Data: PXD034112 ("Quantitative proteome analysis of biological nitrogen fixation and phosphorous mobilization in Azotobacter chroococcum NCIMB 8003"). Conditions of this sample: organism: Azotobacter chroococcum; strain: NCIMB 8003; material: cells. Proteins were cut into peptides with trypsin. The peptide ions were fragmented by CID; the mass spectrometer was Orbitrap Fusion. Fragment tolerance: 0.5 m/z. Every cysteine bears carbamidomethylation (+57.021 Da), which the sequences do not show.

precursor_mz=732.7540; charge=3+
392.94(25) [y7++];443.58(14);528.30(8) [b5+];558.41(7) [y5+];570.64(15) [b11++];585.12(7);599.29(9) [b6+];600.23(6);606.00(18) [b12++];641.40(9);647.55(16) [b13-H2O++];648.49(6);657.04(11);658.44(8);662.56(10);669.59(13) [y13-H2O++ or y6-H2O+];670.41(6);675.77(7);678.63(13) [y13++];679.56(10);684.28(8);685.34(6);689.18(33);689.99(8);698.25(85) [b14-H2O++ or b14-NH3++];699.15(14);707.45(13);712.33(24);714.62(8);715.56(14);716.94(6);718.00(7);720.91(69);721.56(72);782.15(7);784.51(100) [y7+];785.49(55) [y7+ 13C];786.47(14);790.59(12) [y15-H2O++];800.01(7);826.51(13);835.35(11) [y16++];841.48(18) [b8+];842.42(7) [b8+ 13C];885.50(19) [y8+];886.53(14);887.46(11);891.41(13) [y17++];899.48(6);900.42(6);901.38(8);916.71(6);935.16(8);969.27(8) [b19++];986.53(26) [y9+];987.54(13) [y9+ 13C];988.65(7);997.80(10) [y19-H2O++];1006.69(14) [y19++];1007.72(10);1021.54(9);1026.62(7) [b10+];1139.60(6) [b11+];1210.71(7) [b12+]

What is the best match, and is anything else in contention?
IADDLAELGKLATTPEANIIK (confident, 99%)

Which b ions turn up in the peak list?
b5, b6, b8, b10, b11, b12 and b19.